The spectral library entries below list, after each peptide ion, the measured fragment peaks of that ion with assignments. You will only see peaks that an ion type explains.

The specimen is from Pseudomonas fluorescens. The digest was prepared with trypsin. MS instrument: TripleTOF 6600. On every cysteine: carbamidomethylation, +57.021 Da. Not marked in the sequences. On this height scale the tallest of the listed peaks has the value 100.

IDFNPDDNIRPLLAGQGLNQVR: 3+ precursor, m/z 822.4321
86.097, 5% [imm L/I]; 120.080, 5% [imm F]; 175.117, 1% [y1]; 229.120, 3% [b2]; 262.119, 1% [FN internal]; 342.174, 1% [NQV internal]
376.190, 2% [b3]; 490.227, 3% [b4]; 686.387, 5% [y6]; 814.449, 1% [y7]; 871.474, 5% [y8]; 942.515, 4% [y9]
1055.598, 1% [y10]; 1265.733, 4% [y12]; 1763.974, 2% [y16]; 1958.048, 1% [y18-H2O]; 1976.066, 100% [y18]; 2090.109, 15% [y19]
2237.182, 8% [y20]; 2352.191, 6% [y21]; 2465.299, 52% [parent]
Conf.: secure

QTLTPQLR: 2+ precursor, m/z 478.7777
86.098, 2% [imm L/I]; 212.104, 1% [b2-H2O]; 427.220, 5% [b4-NH3]; 513.315, 32% [y4]; 614.359, 8% [y5]; 727.445, 16% [y6]
828.488, 2% [y7]; 956.553, 100% [parent]
Conf.: secure

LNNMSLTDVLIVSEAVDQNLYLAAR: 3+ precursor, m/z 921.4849
86.098, 13% [imm L/I]; 175.120, 4% [y1]; 246.159, 4% [y2]; 317.197, 10% [y3]; 342.182, 2% [b3]; 430.280, 10% [y4]
473.217, 2% [b4]; 593.342, 24% [y5]; 656.314, 2% [b6-NH3]; 673.330, 3% [b6]; 706.422, 10% [y6]; 820.469, 20% [y7]
889.412, 7% [b8]; 931.509, 7% [y8-NH3]; 948.522, 33% [y8]; 970.478, 4% [b9-H2O]; 971.457, 11% [b9-NH3]; 988.482, 23% [b9]
1046.531, 6% [y9-NH3]; 1063.557, 100% [y9]; 1083.552, 4% [b10-H2O]; 1084.539, 10% [b10-NH3]; 1101.564, 24% [b10]; 1145.608, 4% [y21²⁺]
1162.621, 59% [y10]; 1197.624, 5% [b11-NH3]; 1214.641, 26% [b11]; 1233.660, 39% [y11]; 1296.691, 3% [b12-NH3]; 1313.711, 12% [b12]
1344.714, 2% [y12-H2O]; 1362.698, 10% [y12]; 1382.739, 2% [b13-H2O]; 1432.711, 3% [y13-NH3]; 1449.737, 41% [y13]; 1548.806, 14% [y14]
1600.832, 4% [b15]
Conf.: secure

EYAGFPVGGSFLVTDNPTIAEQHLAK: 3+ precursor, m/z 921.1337
120.081, 1% [imm F]; 265.119, 3% [a2]; 293.115, 2% [b2]; 346.142, 4% [b3-H2O]; 403.160, 3% [b4-H2O]; 421.170, 1% [b4]
468.295, 1% [y4]; 540.245, 10% [a5]; 545.273, 2% [PVGGSF internal]; 550.231, 5% [b5-H2O]; 568.241, 13% [b5]; 596.349, 2% [y5]
725.394, 2% [y6]; 764.362, 1% [b7]; 796.433, 9% [y7]; 909.518, 3% [y8]; 1010.563, 2% [y9]; 1107.615, 13% [y10]
1221.667, 6% [y11]; 1235.154, 2% [y24²⁺]; 1336.692, 3% [y12]; 1437.741, 13% [y13]; 1536.800, 5% [y14]; 1998.028, 10% [y19]
2176.123, 5% [y21-H2O]; 2194.156, 100% [y21]; 2341.232, 3% [y22]; 2398.231, 6% [y23]; 2761.396, 20% [parent]
Conf.: secure